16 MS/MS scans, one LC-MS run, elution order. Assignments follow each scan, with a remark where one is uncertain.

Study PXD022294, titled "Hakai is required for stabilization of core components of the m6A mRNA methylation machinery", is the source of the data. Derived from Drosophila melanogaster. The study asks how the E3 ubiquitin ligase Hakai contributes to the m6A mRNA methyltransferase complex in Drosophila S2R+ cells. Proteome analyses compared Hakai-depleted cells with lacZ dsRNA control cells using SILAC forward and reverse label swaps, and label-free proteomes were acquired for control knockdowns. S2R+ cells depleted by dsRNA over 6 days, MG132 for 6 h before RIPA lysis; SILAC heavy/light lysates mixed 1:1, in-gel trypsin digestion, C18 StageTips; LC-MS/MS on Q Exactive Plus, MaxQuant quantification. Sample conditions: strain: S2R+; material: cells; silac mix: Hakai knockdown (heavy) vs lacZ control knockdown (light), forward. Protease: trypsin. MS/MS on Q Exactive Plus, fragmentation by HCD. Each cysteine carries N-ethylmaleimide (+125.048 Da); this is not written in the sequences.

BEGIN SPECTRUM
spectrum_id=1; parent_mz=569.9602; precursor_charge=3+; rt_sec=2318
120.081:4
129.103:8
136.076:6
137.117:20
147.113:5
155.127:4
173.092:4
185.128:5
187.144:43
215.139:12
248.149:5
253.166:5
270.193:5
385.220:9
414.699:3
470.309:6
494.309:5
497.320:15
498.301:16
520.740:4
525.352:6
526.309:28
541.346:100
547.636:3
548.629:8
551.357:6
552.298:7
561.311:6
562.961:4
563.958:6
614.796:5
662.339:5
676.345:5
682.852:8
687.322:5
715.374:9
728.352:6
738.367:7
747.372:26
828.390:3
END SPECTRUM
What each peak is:
155.13 → y1 +K(+8.01)
687.32 → y6
614.80 → y10++
682.85 → y11++ +K(+8.01)
747.37 → y12++ +E
215.14 → b2 +TI
137.12 → y1-H2O
715.37 → y12-CH4SO++
738.37 → y12-H2O++
187.14 → a2
548.63 → parent-CH4SO+++
563.96 → parent-H2O+++
526.31 → internal-IEK(+8.01)F
120.08 → immonium F
Call: TIEK(+8.01)FEK(+8.01)EAQEM(+15.99)GK(+8.01) - 70%
Measured neutral mass: 1706.859 Da

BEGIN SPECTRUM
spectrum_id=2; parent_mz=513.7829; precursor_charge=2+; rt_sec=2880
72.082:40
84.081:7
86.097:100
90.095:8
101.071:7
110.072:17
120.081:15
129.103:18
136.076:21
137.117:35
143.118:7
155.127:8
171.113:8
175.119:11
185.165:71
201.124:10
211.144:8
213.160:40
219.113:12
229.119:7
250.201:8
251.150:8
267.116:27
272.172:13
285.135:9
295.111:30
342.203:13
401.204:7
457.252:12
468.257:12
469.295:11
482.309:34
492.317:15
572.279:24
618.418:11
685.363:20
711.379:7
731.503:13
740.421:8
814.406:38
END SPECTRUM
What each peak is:
175.12 → y1 +R
272.17 → y2 +P
457.25 → y4 +GQ
572.28 → y5 +N(+0.98)
685.36 → y6 +I
814.41 → y7 +E
213.16 → b2 +LV
342.20 → b3 +E
185.17 → a2
201.12 → internal-VE-CO
229.12 → internal-VE
72.08 → immonium V
86.10 → immonium L/I
101.07 → immonium Q
Call: LVEIN(+0.98)GQPR - 99%
Modified residues: deamidation on N5 | Formula: C44H75N13O15 | Species: Drosophila melanogaster | Measured neutral mass: 1025.551 Da | Order not shown by the fragments: L1-V2, G6-Q7

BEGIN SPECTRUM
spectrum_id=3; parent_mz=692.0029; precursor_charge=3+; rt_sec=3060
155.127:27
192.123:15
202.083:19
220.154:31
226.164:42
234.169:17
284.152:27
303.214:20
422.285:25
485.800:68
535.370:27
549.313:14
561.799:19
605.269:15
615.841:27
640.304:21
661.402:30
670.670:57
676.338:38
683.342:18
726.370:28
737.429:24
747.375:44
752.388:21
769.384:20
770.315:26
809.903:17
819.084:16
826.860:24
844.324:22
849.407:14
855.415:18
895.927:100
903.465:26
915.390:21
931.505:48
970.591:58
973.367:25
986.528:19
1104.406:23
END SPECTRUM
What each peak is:
155.13 → y1 +K(+8.01)
226.16 → y2 +A
422.29 → y4 +PV
535.37 → y5 +L
737.43 → y7 +SD
970.59 → y9 +PK(+8.01)
485.80 → y9++
615.84 → y11++ +EM
752.39 → y14++ +GTD
809.90 → y15++ +D
895.93 → y17++ +GD
284.15 → b2 +M(+15.99)K(+8.01)
844.32 → b8
973.37 → b9 +E
1104.41 → b10 +M
770.32 → b14++
826.86 → b15++ +L
220.15 → b2-CH4SO
670.67 → parent-CH4SO+++
234.17 → internal-PK(+8.01)
549.31 → internal-PK(+8.01)SDL
Call: M(+15.99)K(+8.01)GDDGTDEMPK(+8.01)SDLPVAK(+8.01) - 99%
Modified residues: oxidation on M1, a heavy SILAC label on K2, a heavy SILAC label on K12 and a heavy SILAC label on K19 | Formula: C66[13C]18H140N16[15N]6O33S2 | Species: Drosophila melanogaster | Measured neutral mass: 2072.987 Da | Order not shown by the fragments: M1-K2, G3-D4, G6-D8, P11-K12, S13-D14, P16-V17

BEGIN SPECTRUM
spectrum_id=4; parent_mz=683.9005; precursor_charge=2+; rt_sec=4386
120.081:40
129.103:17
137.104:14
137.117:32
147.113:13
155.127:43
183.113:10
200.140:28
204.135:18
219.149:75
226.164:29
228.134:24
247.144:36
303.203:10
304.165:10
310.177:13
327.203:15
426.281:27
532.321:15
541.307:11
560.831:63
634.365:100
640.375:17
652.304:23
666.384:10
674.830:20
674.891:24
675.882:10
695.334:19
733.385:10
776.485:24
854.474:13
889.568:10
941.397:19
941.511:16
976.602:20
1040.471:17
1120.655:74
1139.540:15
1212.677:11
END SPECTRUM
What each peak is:
155.13 → y1 +K(+8.01)
226.16 → y2 +A
426.28 → y4 +SL
541.31 → y5 +D
640.38 → y6 +V
776.49 → y7 +K(+8.01)
889.57 → y8 +I
976.60 → y9 +S
532.32 → y10++ +S
1120.66 → y11 +G
560.83 → y11++
634.37 → y12++ +F
247.14 → b2 +VF
304.17 → b3 +G
941.51 → b9
1212.68 → b12 +SLA
137.12 → y1-H2O
219.15 → a2
674.89 → parent-H2O++
120.08 → immonium F
Call: VFGSSIK(+8.01)VDSLAK(+8.01) - 99%
Modified residues: a heavy SILAC label on K7 and a heavy SILAC label on K13 | Formula: C49[13C]12H103N11[15N]4O19 | Species: Drosophila melanogaster | Measured neutral mass: 1365.786 Da | Order not shown by the fragments: S10-L11

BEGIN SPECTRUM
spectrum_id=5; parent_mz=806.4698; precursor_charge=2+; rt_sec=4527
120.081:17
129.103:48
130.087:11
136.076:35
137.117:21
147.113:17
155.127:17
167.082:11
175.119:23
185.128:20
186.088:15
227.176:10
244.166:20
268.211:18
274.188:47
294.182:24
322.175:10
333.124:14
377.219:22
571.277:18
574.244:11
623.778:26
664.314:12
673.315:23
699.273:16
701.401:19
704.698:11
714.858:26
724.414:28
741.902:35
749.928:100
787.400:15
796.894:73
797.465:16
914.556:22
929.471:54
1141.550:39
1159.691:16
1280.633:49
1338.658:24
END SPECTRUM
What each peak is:
185.13 → y1 +R(+10.01)
1159.69 → y10
701.40 → y13++ +GNA
749.93 → y14++ +P
797.47 → parent-H2O++
Call: IPGNAGLK(+8.01)DQIQALR(+10.01) - 60%
Measured neutral mass: 1610.925 Da

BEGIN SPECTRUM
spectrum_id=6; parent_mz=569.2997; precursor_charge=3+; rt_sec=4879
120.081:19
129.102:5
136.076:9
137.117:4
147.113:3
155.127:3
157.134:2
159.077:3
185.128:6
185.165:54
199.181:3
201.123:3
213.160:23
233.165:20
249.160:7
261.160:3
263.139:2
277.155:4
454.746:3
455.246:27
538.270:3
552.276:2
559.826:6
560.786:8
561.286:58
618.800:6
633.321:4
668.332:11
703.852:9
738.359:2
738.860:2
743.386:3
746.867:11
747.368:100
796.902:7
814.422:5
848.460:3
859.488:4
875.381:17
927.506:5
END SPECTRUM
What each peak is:
185.13 → y1 +R(+10.01)
455.25 → y7++
561.29 → y9++ +PD
618.80 → y10++ +D
668.33 → y11++ +V
703.85 → y12++ +A
747.37 → y13++ +S
796.90 → y14++ +V
213.16 → b2 +LV
552.28 → y9-H2O++
738.36 → y13-H2O++
738.86 → y13-NH3++
185.17 → a2
159.08 → internal-SA
Call: LVSAVDPDLR(+10.01)EAMNR(+10.01) - 99%
Modified residues: a heavy SILAC label on R10 and a heavy SILAC label on R15 | Formula: C58[13C]12H120N14[15N]8O24S | Species: Drosophila melanogaster | Measured neutral mass: 1704.877 Da | Order not shown by the fragments: P7-D8, L9-N14

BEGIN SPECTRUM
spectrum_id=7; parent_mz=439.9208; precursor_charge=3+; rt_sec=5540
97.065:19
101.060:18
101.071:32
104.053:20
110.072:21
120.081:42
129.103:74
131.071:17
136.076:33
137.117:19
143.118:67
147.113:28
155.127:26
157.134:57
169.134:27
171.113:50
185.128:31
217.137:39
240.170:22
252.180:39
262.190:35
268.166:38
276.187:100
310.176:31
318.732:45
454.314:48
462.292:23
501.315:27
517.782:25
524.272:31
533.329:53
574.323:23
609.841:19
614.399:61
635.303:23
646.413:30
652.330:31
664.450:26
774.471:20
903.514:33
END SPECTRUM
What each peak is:
155.13 → y1 +K(+8.01)
462.29 → y4 +AHV
533.33 → y5 +A
646.41 → y6 +L
774.47 → y7 +Q
903.51 → y8 +E
517.78 → y9++ +M
574.32 → y10++ +L
609.84 → y11++ +A
171.11 → b2 +VA
137.12 → y1-H2O
524.27 → b10-NH3++
143.12 → a2
101.07 → immonium Q
104.05 → immonium M
110.07 → immonium H
Call: VALMEQLAAHVK(+8.01) - 99%
Modified residues: a heavy SILAC label on K12 | Formula: C52[13C]6H100N14[15N]2O16S | Species: Drosophila melanogaster | Measured neutral mass: 1316.741 Da | Order not shown by the fragments: A9-V11

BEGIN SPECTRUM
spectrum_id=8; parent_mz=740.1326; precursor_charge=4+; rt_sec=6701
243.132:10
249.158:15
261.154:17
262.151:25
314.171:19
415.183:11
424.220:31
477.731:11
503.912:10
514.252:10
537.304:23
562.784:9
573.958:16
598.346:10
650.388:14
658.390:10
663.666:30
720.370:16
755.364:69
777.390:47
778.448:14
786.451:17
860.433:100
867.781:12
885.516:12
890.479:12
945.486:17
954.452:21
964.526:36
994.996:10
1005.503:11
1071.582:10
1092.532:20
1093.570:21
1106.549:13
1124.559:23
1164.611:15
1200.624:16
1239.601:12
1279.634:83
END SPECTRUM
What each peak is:
262.15 → y2 +SR
755.36 → y14++
503.91 → y14+++
860.43 → y16++ +PL
573.96 → y16+++
945.49 → y18++ +GL
954.45 → b10
1124.56 → b12 +LG
1106.55 → b12-H2O
Call: TPSAPVTDQGLGLPLPAHNFAHLSASDSR isolated at M+1 - 60%
Measured neutral mass: 2956.501 Da (M+1 peak)

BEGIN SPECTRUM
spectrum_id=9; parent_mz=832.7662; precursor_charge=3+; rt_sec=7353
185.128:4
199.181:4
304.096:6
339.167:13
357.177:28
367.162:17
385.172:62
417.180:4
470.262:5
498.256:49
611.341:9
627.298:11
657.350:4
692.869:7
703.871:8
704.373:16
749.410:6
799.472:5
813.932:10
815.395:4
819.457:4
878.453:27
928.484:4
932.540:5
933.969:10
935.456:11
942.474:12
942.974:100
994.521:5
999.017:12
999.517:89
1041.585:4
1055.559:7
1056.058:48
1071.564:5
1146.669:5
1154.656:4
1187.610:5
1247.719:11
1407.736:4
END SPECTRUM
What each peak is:
942.47 → b8
1055.56 → b9 +I
Call: LPSSQSWRILN(+0.98)APSFASHINNR - 15% or LPSSQSWRILNAPSFASHINN(+0.98)R - 10% or LPSSQSWRILNAPSFASHINNR isolated at M+1 - 5%
Measured neutral mass: 2495.277 Da

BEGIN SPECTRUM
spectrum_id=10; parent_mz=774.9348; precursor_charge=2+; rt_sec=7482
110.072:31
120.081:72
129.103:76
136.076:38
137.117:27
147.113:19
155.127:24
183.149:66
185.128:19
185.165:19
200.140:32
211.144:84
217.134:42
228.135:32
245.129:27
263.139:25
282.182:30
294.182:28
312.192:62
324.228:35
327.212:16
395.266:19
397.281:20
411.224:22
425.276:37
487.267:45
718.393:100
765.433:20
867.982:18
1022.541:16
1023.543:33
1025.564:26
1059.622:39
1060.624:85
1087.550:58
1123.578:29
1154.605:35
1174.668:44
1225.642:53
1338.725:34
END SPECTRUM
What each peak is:
155.13 → y1 +K(+8.01)
327.21 → y3 +TA
1025.56 → y9
1154.61 → y10 +E
1225.64 → y11 +A
1338.73 → y12 +L
718.39 → y13++ +P
211.14 → b2 +LP
324.23 → b3 +L
395.27 → b4 +A
137.12 → y1-H2O
183.15 → a2
282.18 → internal-PLA
411.22 → internal-PLAE
Call: LPLAEDELLEVTAK(+8.01) - 99%
Modified residues: a heavy SILAC label on K14 | Formula: C63[13C]6H117N13[15N]2O24 | Measured neutral mass: 1547.855 Da | Order not shown by the fragments: D6-V11, T12-A13

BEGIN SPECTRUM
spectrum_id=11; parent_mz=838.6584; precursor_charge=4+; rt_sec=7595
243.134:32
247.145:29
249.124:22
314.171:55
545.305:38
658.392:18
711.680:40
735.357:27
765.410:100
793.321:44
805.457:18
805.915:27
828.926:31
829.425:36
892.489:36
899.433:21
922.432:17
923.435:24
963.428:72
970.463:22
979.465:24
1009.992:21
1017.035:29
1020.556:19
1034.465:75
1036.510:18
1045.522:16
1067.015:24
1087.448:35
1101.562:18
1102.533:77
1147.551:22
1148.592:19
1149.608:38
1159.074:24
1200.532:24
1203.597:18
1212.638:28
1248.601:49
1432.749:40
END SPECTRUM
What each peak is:
793.32 → y6
963.43 → y8 +GL
1034.47 → y9 +A
1147.55 → y10 +L
247.15 → b2 +FV
1009.99 → b18++
1067.02 → b19++ +N
711.68 → b19+++
1102.53 → b20++ +A
735.36 → b20+++
1159.07 → b21++ +L
899.43 → y8-CH4SO
970.46 → y9-CH4SO
Call: FVLSELGHADKLHNMPDNNALAGLCDGM(+15.99)VK isolated at M+1 - 60%
Measured neutral mass: 3350.604 Da (M+1 peak)

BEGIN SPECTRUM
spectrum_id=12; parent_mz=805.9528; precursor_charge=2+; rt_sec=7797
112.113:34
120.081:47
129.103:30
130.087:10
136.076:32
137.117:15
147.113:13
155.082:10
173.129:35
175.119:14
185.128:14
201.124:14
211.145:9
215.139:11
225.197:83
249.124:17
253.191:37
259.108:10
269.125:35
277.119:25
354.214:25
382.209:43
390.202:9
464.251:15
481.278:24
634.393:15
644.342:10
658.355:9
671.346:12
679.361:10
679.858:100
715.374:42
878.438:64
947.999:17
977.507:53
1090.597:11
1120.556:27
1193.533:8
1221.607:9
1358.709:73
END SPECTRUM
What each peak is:
175.12 → y1 +R
658.36 → y6
715.37 → y7 +G
878.44 → y8 +Y
977.51 → y9 +V
1090.60 → y10 +I
1358.71 → y13 +PGN
679.86 → y13++
253.19 → b2 +(+26.02)-LL
634.39 → b6
671.35 → y13-NH3++
112.11 → a1
225.20 → a2
155.08 → internal-PG
173.13 → internal-VT-CO
201.12 → internal-VT
211.15 → internal-LP
269.13 → internal-PGN
382.21 → internal-LPGN
481.28 → internal-PGNIV
644.34 → internal-PGNIVY
136.08 → immonium Y
Call: (+26.02)-LLPGNIVYGGPVTER - 80%
Measured neutral mass: 1609.891 Da

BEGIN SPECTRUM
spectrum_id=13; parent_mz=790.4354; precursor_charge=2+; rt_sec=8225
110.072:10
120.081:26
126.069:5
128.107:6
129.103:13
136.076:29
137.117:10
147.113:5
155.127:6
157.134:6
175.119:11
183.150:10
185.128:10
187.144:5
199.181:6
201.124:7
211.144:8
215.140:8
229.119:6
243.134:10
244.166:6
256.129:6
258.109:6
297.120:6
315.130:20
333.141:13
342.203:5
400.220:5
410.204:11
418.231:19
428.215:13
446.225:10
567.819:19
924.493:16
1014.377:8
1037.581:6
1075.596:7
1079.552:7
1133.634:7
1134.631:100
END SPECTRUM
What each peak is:
155.13 → y1 +K(+8.01)
924.49 → y8
1037.58 → y9 +I
1134.63 → y10 +P
567.82 → y10++
333.14 → b4
446.23 → b5 +L
137.12 → y1-H2O
258.11 → b3-H2O
315.13 → b4-H2O
428.22 → b5-H2O
418.23 → a5
157.13 → internal-AL-CO
183.15 → internal-LP-CO
185.13 → internal-AL
201.12 → internal-IS
211.14 → internal-LP
120.08 → immonium F
136.08 → immonium Y
Call: SSTGLPISTYFSALK(+8.01) - 80%
Measured neutral mass: 1578.856 Da

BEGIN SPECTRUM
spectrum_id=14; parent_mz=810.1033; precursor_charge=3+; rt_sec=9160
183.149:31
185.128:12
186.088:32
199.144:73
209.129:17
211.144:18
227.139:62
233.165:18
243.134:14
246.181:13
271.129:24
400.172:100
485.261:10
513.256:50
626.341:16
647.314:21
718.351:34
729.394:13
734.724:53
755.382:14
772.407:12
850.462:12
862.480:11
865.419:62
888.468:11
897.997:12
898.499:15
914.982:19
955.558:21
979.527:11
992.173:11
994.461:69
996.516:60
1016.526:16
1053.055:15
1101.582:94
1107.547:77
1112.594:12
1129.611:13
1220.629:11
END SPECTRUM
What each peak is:
246.18 → y2 +VK
888.47 → y8
1016.53 → y9 +Q
1129.61 → y10 +L
850.46 → y15++
914.98 → y16++ +E
996.52 → y17++ +Y
1053.06 → y18++ +I
1101.58 → y19++ +P
734.72 → y19+++
227.14 → b2 +(+26.02)-LS
1112.59 → y10-NH3
209.13 → b2-H2O
199.14 → a2
Call: (+26.02)-LSPIYEELAEKLQDEDVAIVK - 35%
Measured neutral mass: 2427.288 Da

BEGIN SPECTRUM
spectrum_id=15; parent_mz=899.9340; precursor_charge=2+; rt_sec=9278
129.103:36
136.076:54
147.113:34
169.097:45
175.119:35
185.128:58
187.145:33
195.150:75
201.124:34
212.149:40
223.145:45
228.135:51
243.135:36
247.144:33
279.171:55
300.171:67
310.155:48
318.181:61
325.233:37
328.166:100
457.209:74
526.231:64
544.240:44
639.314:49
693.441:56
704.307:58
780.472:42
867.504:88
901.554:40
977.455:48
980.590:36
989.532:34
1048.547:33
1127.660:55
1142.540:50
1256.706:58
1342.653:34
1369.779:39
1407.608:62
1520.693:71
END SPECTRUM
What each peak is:
279.17 → y2 +LF
1142.54 → y9
1342.65 → y11 +SL
328.17 → b2 +(+42.01)-VW
457.21 → b3 +E
544.24 → b4 +S
1407.61 → b11
704.31 → b11++
1520.69 → b12 +L
310.16 → b2-H2O
526.23 → b4-H2O
639.31 → b5-H2O
300.17 → a2
201.12 → internal-SL
136.08 → immonium Y
Call: (+42.01)-VWESLYDDNKDLLF - 40%
Measured neutral mass: 1797.853 Da

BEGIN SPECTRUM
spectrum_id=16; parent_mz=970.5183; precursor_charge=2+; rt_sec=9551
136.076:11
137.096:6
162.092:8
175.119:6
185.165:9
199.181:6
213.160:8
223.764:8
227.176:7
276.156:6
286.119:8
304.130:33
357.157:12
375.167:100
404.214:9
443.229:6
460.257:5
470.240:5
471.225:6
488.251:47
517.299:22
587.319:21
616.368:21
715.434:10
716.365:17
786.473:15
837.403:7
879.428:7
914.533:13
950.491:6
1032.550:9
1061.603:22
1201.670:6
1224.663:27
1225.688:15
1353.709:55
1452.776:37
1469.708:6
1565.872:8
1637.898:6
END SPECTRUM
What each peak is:
276.16 → y2 +EK
404.21 → y3 +Q
517.30 → y4 +L
616.37 → y5 +V
715.43 → y6 +V
786.47 → y7 +A
914.53 → y8 +Q
1061.60 → y9 +F
1224.66 → y10 +Y
1353.71 → y11 +E
1452.78 → y12 +V
1565.87 → y13 +L
304.13 → b2 +(+42.01)-FN
375.17 → b3 +A
488.25 → b4 +L
587.32 → b5 +V
716.37 → b6 +E
879.43 → b7 +Y
286.12 → b2-H2O
357.16 → b3-H2O
470.24 → b4-H2O
471.23 → b4-NH3
162.09 → a1
460.26 → a4
185.17 → internal-LV-CO
213.16 → internal-LV
136.08 → immonium Y
Call: (+42.01)-FNALVEYFQAVVLQEK - 80%
Measured neutral mass: 1939.022 Da